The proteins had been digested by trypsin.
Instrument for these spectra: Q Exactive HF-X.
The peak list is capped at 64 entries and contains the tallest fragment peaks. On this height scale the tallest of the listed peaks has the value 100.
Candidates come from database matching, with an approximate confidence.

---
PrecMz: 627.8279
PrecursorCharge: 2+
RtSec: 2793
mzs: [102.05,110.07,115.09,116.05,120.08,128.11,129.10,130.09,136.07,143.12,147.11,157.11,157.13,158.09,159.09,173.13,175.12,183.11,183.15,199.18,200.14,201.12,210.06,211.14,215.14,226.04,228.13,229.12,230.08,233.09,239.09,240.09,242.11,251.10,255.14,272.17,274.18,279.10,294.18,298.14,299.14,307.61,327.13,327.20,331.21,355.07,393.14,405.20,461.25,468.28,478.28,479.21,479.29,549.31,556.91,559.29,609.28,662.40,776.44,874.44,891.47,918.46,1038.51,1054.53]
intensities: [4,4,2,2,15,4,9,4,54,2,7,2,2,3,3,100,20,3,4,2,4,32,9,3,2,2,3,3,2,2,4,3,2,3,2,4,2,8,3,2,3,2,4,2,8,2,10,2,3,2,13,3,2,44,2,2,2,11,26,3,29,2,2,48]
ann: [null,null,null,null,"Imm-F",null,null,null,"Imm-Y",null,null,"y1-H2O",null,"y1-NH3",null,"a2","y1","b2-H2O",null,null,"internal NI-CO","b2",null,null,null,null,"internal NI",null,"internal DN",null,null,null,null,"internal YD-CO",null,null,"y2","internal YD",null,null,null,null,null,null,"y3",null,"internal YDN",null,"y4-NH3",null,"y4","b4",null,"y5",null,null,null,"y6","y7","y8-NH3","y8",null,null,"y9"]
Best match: SIYDNIAFGVR
Confidence in the match: 0.99
Modifications: none; Elemental formula: C57H87N15O17; Mass error: +0.6 ppm; Bonds covered: 9 of 10; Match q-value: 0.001; Cleavage: one end was not made by the enzyme